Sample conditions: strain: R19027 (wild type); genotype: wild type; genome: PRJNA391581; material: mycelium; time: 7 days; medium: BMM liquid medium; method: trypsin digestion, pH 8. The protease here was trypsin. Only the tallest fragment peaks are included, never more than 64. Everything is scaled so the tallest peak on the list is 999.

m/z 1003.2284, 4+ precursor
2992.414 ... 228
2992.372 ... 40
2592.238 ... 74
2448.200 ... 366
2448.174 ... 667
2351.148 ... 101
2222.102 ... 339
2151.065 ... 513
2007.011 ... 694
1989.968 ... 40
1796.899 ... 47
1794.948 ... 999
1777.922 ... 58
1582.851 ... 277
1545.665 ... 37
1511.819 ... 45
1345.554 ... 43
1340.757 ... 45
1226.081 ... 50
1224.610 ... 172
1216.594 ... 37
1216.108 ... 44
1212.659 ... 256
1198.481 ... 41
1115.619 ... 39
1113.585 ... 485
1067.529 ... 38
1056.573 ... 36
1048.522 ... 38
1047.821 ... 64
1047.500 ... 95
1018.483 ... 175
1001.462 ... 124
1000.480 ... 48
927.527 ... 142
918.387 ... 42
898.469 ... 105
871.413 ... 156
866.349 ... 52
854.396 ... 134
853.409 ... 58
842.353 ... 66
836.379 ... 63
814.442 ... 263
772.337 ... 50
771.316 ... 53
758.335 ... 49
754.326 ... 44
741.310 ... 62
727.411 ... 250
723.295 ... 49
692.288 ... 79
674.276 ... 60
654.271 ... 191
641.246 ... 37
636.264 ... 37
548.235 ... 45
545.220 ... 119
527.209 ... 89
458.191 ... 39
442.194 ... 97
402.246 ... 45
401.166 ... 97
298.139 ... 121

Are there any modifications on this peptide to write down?
No, there is none to report.

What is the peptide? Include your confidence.
IEANQDTVFPTSDGSPEAGSPDPDAGNKVGEISPVEQVR
ID confidence: 99%

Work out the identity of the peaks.
402.246 = y3+, 727.411 = y6+, 814.442 = y7+, 927.527 = y8+, 1056.573 = y9+, 1113.585 = y10+, 1212.659 = y11+, 1340.757 = y12+, 1511.819 = y14+, 1582.851 = y15+, 1794.948 = y17+, 2007.011 = y19+, 2151.065 = y21+, 2222.102 = y22+, 2351.148 = y23+, 2448.200 = y24+, 1224.610 = y24++, 2592.238 = y26+, 2992.414 = y30+, 871.413 = b8+, 1018.483 = b9+, 1216.594 = b11+, 1777.922 = y17-NH3+, 1989.968 = y19-NH3+, 1067.529 = y21-NH3++, 654.271 = b6-NH3+, 853.409 = b8-H2O+, 854.396 = b8-NH3+, 1000.480 = b9-H2O+, 1001.462 = b9-NH3+, 1545.665 = b15-NH3+, 298.139 = internal-PEA, 401.166 = internal-PTSD, 442.194 = internal-PEAGS, 458.191 = internal-PTSDG, 545.220 = internal-PTSDGS

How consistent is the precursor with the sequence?
The error is +0.5 ppm relative to the theoretical m/z of 1003.2279.

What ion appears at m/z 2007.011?
m/z 2007.011 corresponds to y19+, i.e. the last 19 residues (PDPDAGNKVGEISPVEQVR), charge 1+.

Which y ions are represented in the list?
y3, y6, y7, y8, y9, y10, y11, y12, y14, y15, y17, y19, y21, y22, y23, y24, y26 and y30.